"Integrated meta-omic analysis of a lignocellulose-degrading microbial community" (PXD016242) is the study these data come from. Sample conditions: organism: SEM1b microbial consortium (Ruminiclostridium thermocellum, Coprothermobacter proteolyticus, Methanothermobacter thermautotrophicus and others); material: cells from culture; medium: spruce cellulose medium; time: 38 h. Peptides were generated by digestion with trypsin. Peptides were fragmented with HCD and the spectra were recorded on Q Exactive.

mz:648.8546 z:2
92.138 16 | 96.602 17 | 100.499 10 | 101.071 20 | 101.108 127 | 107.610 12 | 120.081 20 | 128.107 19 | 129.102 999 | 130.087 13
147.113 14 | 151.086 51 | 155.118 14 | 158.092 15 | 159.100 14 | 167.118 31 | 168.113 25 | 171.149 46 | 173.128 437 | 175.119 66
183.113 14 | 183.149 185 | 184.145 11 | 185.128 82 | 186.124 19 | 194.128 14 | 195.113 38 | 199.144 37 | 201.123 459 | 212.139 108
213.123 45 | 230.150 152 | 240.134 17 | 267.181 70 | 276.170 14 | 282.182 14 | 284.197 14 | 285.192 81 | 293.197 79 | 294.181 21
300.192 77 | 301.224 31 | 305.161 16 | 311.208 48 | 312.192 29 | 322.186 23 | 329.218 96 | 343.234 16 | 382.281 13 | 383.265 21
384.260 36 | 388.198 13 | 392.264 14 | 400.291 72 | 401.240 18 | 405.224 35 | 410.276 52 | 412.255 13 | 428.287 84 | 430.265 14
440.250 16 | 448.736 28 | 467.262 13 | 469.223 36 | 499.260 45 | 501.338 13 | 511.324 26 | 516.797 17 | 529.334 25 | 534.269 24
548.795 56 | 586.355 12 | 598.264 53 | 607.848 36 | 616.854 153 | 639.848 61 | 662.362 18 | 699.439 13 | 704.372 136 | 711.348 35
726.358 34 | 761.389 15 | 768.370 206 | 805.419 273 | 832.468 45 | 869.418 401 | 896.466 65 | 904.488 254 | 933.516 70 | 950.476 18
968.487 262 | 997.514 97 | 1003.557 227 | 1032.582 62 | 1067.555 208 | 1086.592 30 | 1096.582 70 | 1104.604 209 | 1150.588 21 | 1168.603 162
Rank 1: KTVVTGIEM[+15.9949]FR
Reliability: very strong
Lower-ranked matches: none
PTMs: oxidation on M9
Chemical formula: C57H97N15O17S
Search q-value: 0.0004
Fragment annotation:
101.108	a1
120.081	imm(F)
158.092	y1-NH3
175.119	y1
212.139	b2-H2O
213.123	b2-NH3
230.150	b2
282.182	int(TVV-H2O)
300.192	int(TVV)
301.224	a3
305.161	y2-NH3
311.208	b3-H2O
312.192	b3-NH3
322.186	y2
329.218	b3
400.291	a4
401.240	int(TVVT)
405.224	y3-CH4SO
410.276	b4-H2O
428.287	b4
469.223	y3
501.338	a5
511.324	b5-H2O
529.334	b5
534.269	y4-CH4SO
586.355	b6
598.264	y4
616.854	prec-CH4SO++
639.848	prec-H2O++
699.439	b7
704.372	y6-CH4SO
711.348	y5
768.370	y6
805.419	y7-CH4SO
869.418	y7
904.488	y8-CH4SO
950.476	y8-H2O
968.487	y8
1003.557	y9-CH4SO
1067.555	y9
1104.604	y10-CH4SO
1150.588	y10-H2O
1168.603	y10